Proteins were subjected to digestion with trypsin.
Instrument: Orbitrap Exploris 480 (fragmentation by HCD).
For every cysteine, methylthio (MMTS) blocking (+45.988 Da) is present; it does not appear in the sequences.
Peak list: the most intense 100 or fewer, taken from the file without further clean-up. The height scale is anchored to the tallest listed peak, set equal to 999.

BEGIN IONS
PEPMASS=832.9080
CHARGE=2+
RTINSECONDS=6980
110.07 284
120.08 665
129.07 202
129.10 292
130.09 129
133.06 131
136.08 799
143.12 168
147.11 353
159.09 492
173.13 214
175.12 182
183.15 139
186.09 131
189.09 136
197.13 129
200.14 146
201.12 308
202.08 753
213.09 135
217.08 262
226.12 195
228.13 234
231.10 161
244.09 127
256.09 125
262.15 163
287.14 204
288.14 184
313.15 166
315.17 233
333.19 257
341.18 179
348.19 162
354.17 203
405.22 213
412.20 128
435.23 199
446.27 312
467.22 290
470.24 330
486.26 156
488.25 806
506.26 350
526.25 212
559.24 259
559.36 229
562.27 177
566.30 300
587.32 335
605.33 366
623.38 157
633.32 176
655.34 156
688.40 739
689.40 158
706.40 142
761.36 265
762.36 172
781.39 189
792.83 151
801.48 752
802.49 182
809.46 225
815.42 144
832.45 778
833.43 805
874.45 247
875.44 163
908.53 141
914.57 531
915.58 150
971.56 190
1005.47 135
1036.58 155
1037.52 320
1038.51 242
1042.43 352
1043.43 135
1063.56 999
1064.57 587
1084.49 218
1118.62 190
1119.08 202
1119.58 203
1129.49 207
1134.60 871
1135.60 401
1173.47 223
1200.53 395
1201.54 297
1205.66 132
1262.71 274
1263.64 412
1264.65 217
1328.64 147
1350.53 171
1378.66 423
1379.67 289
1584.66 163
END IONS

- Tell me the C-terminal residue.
  Arginine, R.

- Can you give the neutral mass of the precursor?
  By the relation M = (m/z − 1.00728) × 2, M is 1663.801 Da.

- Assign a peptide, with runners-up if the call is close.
  GAGTDEACLIEILASR (prob. 0.99)

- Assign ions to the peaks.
  - 1063.56: y9
- 1134.60: y10
- 801.48: y7
- 688.40: y6
- 1064.57: y9 isotope
- 914.57: y8
- 1378.66: y12
- 1263.64: y11
- 1135.60: y10 isotope
- 446.27: y4
- 1379.67: y12 isotope
- 333.19: y3
- 559.36: y5
- 1264.65: y11 isotope
- 287.14: b4
- 129.07: b2
- 175.12: y1
- 802.49: y7 isotope
- 262.15: y2
- 689.40: y6 isotope
- 915.58: y8 isotope
- 186.09: b3

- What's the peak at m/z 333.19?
  The ion y3 accounts for m/z 333.19: the last 3 residues (ASR), charge 1+.